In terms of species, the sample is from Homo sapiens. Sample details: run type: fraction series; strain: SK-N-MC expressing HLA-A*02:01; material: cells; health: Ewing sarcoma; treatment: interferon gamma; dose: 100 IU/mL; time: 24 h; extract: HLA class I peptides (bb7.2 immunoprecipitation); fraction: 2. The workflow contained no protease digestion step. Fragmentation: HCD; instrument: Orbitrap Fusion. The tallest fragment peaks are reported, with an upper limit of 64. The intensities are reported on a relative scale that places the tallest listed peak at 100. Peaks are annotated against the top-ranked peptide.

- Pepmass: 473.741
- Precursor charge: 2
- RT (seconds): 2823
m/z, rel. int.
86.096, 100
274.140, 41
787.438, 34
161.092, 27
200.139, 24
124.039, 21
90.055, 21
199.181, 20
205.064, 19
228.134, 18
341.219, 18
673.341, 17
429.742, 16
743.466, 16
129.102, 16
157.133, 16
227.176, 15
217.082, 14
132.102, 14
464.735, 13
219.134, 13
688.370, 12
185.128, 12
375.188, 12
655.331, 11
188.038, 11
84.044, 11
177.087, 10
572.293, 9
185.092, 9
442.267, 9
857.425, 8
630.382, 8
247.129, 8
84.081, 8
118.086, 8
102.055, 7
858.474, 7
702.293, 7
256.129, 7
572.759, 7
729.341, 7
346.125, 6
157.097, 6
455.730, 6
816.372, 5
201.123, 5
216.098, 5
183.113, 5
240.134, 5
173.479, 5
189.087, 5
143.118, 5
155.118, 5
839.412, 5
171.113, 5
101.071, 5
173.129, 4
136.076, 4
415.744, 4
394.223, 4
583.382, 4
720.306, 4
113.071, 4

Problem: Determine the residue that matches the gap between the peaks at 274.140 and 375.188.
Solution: It works out to 101.048, which fits threonine (T) (residue mass 101.048).

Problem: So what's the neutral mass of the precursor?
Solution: Neutral mass = 2 × (m/z − 1.00728) = 945.467 Da.

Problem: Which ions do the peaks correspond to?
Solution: 90.055 is y1, 177.087 is y2, 274.140 is y3, 375.188 is y4, 720.306 is y7, 227.176 is b2, 572.293 is b5, 673.341 is b6, 857.425 is b8, 256.129 is y3-H2O, 702.293 is y7-H2O, 655.331 is b6-H2O, 839.412 is b8-H2O, 199.181 is a2, 464.735 is precursor-H2O++, 346.125 is int SEE, 84.044 is E-H2O immonium, 86.096 is L/I immonium, 102.055 is E immonium

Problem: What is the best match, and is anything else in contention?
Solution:
1. LLSEETPSA	secure, 99%
Looks chimeric with: GM(+15.99)IEKLVAA, charge 2, m/z 474.27; its peaks: 161.092 is y2, 205.064 is b2, 630.382 is y6, 688.370 is b6, 743.466 is y7, 787.438 is b7, 858.474 is b8